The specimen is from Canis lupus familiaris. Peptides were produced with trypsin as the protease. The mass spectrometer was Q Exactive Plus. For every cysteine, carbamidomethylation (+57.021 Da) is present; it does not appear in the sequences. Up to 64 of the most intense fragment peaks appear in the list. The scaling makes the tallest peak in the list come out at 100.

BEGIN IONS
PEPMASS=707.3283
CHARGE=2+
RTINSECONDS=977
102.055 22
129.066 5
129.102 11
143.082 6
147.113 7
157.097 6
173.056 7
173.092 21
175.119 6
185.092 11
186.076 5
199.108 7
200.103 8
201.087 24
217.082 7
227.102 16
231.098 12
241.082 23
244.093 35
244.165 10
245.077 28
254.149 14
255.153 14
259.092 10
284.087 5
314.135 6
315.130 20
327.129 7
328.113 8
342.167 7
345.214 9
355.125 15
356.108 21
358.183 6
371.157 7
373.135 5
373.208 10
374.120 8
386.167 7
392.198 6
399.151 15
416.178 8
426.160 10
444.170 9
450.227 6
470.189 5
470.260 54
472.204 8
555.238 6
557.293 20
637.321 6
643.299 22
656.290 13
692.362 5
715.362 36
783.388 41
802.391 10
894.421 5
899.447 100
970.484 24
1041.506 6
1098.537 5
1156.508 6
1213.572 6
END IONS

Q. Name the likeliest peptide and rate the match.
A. AEDGAAPSPSGETPK
Probability: 99%

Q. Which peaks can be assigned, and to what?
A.
mz,ion
102.055,Imm-E
129.102,y1-H2O
147.113,y1
173.092,a2
200.103,internal GAA
201.087,b2
244.093,internal DGA
244.165,y2
315.130,internal DGAA
345.214,y3
355.125,b4-H2O
358.183,y7^2
371.157,internal PSGE
373.135,b4
416.178,a5
426.160,b5-H2O
444.170,b5
450.227,y9^2
472.204,internal PSGET
555.238,internal PSPSGE
715.362,y7
802.391,y8
899.447,y9
970.484,y10
1098.537,y12
1213.572,y13

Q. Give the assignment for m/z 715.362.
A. The signal at m/z 715.362 is annotated y7: the last 7 residues (PSGETPK), charge 1+.